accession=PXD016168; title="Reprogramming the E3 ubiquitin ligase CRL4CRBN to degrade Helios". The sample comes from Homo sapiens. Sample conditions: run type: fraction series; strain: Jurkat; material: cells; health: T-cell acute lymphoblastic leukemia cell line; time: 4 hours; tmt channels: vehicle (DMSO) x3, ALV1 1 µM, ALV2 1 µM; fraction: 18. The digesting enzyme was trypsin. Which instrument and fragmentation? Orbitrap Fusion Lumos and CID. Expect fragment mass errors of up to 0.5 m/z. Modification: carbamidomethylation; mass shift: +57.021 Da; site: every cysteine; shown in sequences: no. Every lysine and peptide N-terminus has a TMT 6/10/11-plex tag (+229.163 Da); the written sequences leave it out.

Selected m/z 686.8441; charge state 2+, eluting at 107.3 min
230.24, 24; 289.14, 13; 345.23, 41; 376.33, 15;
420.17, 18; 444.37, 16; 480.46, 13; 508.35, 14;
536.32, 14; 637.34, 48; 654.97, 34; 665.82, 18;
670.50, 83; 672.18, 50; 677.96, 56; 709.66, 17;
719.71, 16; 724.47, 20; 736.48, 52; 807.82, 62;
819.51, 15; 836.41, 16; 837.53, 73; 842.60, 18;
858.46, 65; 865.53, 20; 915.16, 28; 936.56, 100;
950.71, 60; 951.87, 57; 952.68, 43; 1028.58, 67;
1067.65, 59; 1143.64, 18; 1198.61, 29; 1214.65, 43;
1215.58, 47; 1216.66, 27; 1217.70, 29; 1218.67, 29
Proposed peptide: DYESLVMMR
Confidence in the match: almost certain
Mods: only the fixed ones | Elemental formula: C56[13C]4H98N13[15N]O18S2 | Calculated mass: 1371.6729 Da | Mass error: +0.5 ppm | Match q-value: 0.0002 | Protein match: DnaJ homolog subfamily C member 17 (DNAJC17, Q9NVM6) | Residues: 272-280 | Organism: Homo sapiens | Neutral mass: 1371.674 Da | Residues whose order the peaks leave open: none
Interpreted peaks: y(4) at 536.32 | y(6) at 736.48 | y(7) at 865.53 | y(8) at 1028.58 | b(1) at 345.23 | b(2) at 508.35 | b(3) at 637.34 | b(4) at 724.47 | b(5) at 837.53 | b(6) at 936.56 | b(7) at 1067.65 | b(8) at 1198.61 | y(2)-17 at 289.14 | y(3)-17 at 420.17 | b(5)-18 at 819.51 | a(2) at 480.46 | parent-18(2+) at 677.96